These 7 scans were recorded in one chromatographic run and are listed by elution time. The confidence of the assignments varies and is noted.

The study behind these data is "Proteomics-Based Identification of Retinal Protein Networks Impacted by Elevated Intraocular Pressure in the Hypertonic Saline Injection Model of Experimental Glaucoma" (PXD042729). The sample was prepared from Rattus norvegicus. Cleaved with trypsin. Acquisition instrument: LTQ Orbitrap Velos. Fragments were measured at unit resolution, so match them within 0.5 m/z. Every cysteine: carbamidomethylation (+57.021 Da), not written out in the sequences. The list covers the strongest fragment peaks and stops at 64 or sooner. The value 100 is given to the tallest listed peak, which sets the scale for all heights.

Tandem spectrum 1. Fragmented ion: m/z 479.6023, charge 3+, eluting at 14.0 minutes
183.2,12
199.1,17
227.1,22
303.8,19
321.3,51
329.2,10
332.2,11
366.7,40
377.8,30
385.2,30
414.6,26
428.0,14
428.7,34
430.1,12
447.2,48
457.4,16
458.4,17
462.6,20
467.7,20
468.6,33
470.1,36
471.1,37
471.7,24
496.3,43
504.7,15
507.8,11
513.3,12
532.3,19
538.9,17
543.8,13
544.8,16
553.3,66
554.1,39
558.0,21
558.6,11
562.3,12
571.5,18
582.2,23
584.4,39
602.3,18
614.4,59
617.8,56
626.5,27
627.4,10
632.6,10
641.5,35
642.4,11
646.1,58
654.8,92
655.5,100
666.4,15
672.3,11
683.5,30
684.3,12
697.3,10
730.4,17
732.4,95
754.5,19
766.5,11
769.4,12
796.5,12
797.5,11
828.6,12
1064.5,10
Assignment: KGEVVGLLGHN[Deamidated]GAGK (confident, 99%)
Molecular formula: C62H105N19O20
Intensity explained: 40%
Backbone bonds with an ion: 12 of 14
Assigned peaks:
332.2  y4+
447.2  y5+
584.4  y6+
641.5  y7+
321.3  y7++
754.5  y8+
377.8  y8++
562.3  y12++
626.5  y13++
654.8  y14++
513.3  b5+
683.5  b7+
796.5  b8+
496.3  b10++
553.3  b11++
582.2  b12++
617.8  b13++
646.1  b14++
642.4  y7+ M+1
684.3  b7+ M+1

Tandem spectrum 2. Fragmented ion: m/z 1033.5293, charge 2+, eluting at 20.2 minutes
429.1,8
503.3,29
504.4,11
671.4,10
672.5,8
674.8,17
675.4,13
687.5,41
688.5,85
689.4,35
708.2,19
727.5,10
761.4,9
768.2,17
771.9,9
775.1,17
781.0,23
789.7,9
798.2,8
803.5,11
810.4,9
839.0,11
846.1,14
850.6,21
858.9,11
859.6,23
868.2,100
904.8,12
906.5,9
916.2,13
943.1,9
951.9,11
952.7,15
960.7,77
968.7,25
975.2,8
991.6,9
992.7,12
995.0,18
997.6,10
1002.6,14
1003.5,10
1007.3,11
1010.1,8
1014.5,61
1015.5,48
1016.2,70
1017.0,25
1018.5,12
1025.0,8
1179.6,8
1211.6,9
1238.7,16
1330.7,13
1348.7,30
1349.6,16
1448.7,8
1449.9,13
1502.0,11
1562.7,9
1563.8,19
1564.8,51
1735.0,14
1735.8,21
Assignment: AFLSSPDHLNRPIN[Deamidated]GNGKQ (leaning, 70%) or AFLSSPDHLNRPINGN[Deamidated]GKQ (doubtful, 25%)
Localization is not certain.
Assigned peaks for the first candidate:
503.3  y5+
1211.6  y11+
1348.7  y12+
781.0  y14++
968.7  b9+
1238.7  b11+
1448.7  b13+
1563.8  b14+
960.7  b18++
810.4  y8-H2O+
1330.7  y12-H2O+
868.2  y16++ or b16++
1735.0  y16+ or b16+
504.4  y5+ M+1
1349.6  y12+ M+1

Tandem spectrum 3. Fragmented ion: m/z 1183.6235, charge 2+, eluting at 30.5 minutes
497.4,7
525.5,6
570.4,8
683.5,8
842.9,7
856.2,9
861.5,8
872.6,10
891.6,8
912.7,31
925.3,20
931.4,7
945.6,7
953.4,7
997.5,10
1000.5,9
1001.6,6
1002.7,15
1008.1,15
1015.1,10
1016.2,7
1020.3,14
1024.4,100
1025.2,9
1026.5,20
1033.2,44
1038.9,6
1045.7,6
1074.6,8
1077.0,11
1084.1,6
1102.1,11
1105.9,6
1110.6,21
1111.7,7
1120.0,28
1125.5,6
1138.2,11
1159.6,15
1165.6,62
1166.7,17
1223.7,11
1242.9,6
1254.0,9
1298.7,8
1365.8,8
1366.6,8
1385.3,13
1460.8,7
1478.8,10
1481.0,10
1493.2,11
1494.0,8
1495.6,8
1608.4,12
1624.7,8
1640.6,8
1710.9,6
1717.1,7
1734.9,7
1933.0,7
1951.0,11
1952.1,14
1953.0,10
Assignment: ISIFGHSMGGHGALICALKNPGK at M+1 (fairly confident, 90%)
Molecular formula: C104H169N31O28S2
Intensity explained: 21%
Backbone bonds with an ion: 6 of 22
Assigned peaks:
1000.5  y9+
1710.9  y17+
856.2  y17++
1026.5  y20++
1365.8  b14+
683.5  b14++
1478.8  b15+
1951.0  b19+
1033.2  b20++
1223.7  y12-H2O+
1460.8  b15-H2O+
1933.0  b19-H2O+
1001.6  y9+ M+1
1952.1  b19+ M+1

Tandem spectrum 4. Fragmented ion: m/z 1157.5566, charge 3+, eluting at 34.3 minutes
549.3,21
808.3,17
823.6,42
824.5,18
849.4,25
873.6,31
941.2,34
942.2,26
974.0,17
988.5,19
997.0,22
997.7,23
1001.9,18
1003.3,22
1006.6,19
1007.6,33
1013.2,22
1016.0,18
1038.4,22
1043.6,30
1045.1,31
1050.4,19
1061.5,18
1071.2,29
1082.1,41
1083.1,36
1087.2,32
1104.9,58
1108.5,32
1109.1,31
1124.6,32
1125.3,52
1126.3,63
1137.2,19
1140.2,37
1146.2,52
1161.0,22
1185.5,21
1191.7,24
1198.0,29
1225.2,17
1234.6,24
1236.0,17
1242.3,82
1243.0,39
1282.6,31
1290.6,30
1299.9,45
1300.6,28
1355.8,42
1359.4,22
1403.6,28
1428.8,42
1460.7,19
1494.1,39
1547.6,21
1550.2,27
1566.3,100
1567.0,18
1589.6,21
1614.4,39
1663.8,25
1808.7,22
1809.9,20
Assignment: IIIFEQEN[Deamidated]FQGHSHELSGPCPNLKETGMEK (leaning, 75%) or IIIFEQENFQ[Deamidated]GHSHELSGPCPNLKETGMEK (doubtful, 5%)
Localization is not certain.
Assigned peaks for the first candidate:
1403.6  y12+
1460.7  y13+
1547.6  y14+
1007.6  y18++
1104.9  y20++
1242.3  y22++
1299.9  y23++
1566.3  y27++
1082.1  y28+++
873.6  b7+
988.5  b8+
808.3  b21+++
1003.3  b26+++
1109.1  b29+++
1663.8  b14-H2O+
997.0  b17-H2O++

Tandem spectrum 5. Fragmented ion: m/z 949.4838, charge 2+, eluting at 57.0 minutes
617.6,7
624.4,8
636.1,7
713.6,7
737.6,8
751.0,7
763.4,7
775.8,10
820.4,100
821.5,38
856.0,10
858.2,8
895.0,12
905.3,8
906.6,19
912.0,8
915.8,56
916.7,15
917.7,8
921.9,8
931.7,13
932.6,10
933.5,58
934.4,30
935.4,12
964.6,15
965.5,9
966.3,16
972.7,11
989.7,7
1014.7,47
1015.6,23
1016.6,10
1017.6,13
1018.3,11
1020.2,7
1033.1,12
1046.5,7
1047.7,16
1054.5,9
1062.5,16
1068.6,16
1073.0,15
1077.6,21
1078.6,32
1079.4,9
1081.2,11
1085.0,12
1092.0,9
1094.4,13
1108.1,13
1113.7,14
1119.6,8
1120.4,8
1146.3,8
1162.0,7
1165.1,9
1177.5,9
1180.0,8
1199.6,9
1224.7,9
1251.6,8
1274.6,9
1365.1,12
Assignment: LAMQ[Deamidated]EFMILPVGASSFR (tentative, 40%)
Assigned peaks:
624.4  y6+
820.4  y8+
933.5  y9+
1046.5  y10+
1177.5  y11+
1078.6  b9+
1274.6  b11+
821.5  y8+ M+1
934.4  y9+ M+1
1079.4  b9+ M+1

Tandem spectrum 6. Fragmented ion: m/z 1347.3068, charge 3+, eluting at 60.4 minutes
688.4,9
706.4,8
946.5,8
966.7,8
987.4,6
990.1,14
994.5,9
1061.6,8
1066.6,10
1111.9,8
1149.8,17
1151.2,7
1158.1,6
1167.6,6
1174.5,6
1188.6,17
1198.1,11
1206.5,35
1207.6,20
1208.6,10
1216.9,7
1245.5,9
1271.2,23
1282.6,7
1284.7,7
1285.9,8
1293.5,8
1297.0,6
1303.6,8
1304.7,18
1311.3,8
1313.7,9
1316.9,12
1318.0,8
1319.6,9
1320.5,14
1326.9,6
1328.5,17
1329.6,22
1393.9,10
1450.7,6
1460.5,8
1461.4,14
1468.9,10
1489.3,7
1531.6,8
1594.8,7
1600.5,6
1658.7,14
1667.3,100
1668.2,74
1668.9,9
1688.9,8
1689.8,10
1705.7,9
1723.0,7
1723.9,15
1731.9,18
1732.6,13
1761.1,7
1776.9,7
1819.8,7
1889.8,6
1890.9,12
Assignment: EVYGKEPWECEEEELAEILQEELPDAEKYEINK at M+1 (fairly confident, 90%)
Molecular formula: C178H268N40O65S
Intensity explained: 44%
Backbone bonds with an ion: 12 of 32
Assigned peaks:
994.5  y8+
1206.5  y10+
1319.6  y11+
1705.7  y14+
966.7  y16++
1066.6  y18++
1316.9  y22++
1461.4  y24++
1667.3  y27++
1731.9  y28++
1271.2  y31+++
706.4  b6+
990.1  b16++
1167.6  b19++
1188.6  y10-H2O+
1688.9  y14-NH3+
1723.0  y28-H2O++
688.4  b6-H2O+
1890.9  b15-NH3+
1207.6  y10+ M+1
1689.8  y14-NH3+ M+1

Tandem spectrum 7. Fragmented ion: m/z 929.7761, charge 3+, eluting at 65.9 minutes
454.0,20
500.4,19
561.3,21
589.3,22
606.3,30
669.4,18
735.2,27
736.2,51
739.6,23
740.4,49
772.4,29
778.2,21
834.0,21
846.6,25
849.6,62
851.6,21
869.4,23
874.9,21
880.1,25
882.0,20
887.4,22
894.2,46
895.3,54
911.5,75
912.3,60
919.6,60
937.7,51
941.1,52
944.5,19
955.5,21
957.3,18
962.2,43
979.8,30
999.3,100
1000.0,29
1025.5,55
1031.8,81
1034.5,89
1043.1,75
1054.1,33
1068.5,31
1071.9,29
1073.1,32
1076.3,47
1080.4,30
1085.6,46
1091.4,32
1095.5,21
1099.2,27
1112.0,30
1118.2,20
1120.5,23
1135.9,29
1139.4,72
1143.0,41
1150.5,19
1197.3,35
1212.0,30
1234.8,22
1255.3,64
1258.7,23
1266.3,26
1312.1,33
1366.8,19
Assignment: VLLDNYCFPEN[Deamidated]LMGMQAAIEQAMK (tentative, 45%) or VLLDNYCFPENLMGMQAAIEQAMK at M+1 (doubtful, 5%)
Either deamidation, or the instrument picked a heavier isotope.
Assigned peaks for the first candidate:
606.3  y5+
1120.5  y10+
882.0  y16++
955.5  y17++
1025.5  b8+
1366.8  b11+
740.4  b12++
999.3  b17++
1091.4  b19++
772.4  y7-H2O+
1312.1  b23-H2O++
589.3  y11++ or y5-NH3+